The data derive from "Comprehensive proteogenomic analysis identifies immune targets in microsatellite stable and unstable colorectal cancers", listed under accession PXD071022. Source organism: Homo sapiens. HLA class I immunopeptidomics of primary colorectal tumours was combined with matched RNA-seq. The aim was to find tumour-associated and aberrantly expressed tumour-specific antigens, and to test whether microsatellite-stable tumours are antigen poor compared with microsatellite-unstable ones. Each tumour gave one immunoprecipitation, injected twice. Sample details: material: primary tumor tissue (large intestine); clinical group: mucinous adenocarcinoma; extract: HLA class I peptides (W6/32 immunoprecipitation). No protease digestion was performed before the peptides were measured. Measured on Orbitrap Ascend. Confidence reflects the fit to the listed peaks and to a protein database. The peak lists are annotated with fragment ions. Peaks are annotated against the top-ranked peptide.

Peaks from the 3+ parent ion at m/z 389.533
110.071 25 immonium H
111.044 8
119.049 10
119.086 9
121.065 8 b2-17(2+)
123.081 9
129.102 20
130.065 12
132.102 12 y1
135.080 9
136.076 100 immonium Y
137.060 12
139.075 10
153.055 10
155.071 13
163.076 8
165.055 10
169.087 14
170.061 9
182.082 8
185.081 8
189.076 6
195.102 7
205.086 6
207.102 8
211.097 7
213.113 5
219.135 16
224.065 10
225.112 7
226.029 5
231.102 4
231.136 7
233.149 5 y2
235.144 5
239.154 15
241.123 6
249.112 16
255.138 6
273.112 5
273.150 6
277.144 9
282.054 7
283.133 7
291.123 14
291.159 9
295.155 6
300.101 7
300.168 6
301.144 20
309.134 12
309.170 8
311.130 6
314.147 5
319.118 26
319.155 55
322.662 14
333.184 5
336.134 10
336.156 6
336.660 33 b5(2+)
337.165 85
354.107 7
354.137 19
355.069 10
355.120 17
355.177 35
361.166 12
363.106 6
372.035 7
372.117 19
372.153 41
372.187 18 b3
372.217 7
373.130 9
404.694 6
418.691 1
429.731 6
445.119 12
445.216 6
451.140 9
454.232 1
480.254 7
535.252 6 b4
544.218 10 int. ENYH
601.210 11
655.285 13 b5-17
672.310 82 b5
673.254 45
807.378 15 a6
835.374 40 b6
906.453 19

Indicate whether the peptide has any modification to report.
None to report.

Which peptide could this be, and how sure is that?
KENYHYVTI
Chance of being right: 0.99